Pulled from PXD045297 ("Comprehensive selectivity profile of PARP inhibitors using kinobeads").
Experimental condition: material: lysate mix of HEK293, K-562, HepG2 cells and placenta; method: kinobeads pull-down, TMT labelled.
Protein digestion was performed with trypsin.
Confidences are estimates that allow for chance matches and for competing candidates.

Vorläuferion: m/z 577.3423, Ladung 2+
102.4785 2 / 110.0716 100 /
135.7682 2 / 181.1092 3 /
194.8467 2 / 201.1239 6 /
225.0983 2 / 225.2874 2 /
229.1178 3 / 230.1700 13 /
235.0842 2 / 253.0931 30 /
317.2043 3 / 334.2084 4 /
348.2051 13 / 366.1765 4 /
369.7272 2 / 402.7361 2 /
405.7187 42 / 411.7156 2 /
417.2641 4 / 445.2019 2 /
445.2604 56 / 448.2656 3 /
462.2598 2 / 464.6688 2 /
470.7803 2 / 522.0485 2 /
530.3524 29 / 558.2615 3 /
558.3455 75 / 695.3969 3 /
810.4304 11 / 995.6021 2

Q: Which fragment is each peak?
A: b1 +(+229.16)-S (317.2043) | b2 +Q (445.2604) | b3 +I (558.3455) | b4 +H (695.3969) | b4++ (348.2051) | b5 +D (810.4304) | b5++ (405.7187) | b6++ +I (462.2598) | a2 (417.2641) | a3 (530.3524) | int. DI-CO (201.1239) | int. HD-CO (225.0983) | int. DI (229.1178) | int. HD (253.0931) | int. IHD (366.1765) | imm. H (110.0716) | whole tag (230.1700)

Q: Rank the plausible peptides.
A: (+229.16)-SQIHDIVL (probable, 95%)

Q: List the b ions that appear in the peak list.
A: b1, b2, b3, b4, b5 and b6.